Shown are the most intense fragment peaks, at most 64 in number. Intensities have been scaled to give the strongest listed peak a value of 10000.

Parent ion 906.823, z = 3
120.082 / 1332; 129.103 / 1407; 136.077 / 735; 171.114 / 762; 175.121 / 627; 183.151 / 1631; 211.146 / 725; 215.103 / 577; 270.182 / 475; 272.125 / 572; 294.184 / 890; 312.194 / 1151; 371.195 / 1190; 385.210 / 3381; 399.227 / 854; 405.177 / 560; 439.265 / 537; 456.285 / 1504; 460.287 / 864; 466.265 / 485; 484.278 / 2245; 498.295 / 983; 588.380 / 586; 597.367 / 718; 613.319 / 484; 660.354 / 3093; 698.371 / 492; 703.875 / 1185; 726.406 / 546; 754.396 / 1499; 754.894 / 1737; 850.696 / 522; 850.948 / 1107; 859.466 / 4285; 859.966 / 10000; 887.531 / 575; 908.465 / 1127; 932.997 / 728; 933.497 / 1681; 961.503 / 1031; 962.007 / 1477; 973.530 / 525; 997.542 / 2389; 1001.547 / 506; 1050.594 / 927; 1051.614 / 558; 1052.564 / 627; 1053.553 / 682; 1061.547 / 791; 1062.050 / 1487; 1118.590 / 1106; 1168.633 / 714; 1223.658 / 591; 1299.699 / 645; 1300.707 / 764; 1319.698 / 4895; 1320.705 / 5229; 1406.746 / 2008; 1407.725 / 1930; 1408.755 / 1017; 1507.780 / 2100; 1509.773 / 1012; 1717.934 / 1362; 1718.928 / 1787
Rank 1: LGVDVIEAGFPITSPGDYEAVKTIAR (very strong, 99%)
PTMs: none
Formula: C123H196N30O39
Bonds covered: 17 of 25
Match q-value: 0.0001
From protein: 2-isopropylmalate synthase (leuA, A0A1M6E579)
Annotation: y1 175.121 | y4 460.287 | y5 588.380 | y8 887.531 | y9 1050.594 | y12 1319.698 | y12 2+ 660.354 | y13 1406.746 | y13 2+ 703.875 | y14 1507.780 | y14 2+ 754.396 | y16 1717.934 | y16 2+ 859.466 | y17 2+ 932.997 | y18 2+ 961.503 | y20 2+ 1061.547 | b2 171.114 | b3 270.182 | b4 385.210 | b5 484.278 | b6 597.367 | b7 726.406 | b10 1001.547 | y16-NH3 2+ 850.948 | b5-H2O 466.265 | a5 456.285 | internal PI-CO 183.151 | internal PI 211.146 | internal VD 215.103 | internal GVD 272.125 | internal PIT-H2O 294.184 | internal PIT 312.194 | internal GVDV 371.195 | internal PITS 399.227 | internal EAGF 405.177 | immonium F 120.082 | immonium Y 136.077 | y14 2+ M+1 754.894 | y18 2+ M+1 962.007 | y20 2+ M+1 1062.050 | y12 M+1 1320.705 | y16 M+1 1718.928

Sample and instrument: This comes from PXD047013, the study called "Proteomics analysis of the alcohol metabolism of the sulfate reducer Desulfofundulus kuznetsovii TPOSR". The sample material stems from Desulfofundulus sp. TPOSR. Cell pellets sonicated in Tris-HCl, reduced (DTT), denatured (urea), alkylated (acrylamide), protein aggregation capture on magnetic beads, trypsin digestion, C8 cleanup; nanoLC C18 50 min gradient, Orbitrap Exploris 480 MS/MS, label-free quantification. Conditions of this sample: strain: TPOSR (DSM 110707); genome: GCF_011393055.1; material: cells; treatment: lactate (20 mM) as electron donor; time: mid-exponential phase. The digestion used trypsin. Instrument: Orbitrap Exploris 480 (fragmentation by HCD).